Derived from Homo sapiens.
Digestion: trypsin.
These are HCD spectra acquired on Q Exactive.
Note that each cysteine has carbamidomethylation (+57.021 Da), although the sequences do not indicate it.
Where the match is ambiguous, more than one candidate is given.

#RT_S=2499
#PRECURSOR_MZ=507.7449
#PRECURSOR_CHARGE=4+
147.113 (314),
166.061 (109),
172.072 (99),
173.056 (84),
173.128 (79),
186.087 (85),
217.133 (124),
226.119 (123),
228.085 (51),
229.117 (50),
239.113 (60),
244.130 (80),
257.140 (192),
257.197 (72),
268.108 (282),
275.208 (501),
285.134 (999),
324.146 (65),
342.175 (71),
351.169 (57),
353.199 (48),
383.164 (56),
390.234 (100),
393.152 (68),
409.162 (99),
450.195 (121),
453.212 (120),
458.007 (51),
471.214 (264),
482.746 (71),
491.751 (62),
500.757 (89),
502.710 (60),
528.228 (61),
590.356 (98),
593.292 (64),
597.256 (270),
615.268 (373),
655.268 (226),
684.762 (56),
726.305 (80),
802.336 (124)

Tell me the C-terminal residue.
Lysine [K].

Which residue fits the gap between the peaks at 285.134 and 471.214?
Here the gap is 186.080, a match for tryptophan (W) with its residue mass of 186.079.

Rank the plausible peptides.
FHWGSLDGQGSEHTVDKK
Probability: 99%

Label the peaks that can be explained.
147.11 -> y(1) | 173.06 -> internal DG | 186.09 -> internal GQ | 229.12 -> internal LD | 239.11 -> internal HT | 244.13 -> internal DK | 257.14 -> a(2) | 257.20 -> y(2)-18 | 275.21 -> y(2) | 285.13 -> b(2) | 324.15 -> internal HW | 390.23 -> y(3) | 453.21 -> internal HTVD | 471.21 -> b(3) | 491.75 -> y(9)-18(2+) | 500.76 -> y(9)(2+) | 590.36 -> y(5) | 593.29 -> y(11)(2+) | 597.26 -> b(5)-18 | 615.27 -> b(5)

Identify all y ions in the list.
y1, y2, y3, y5, y9 and y11.

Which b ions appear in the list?
b2, b3 and b5.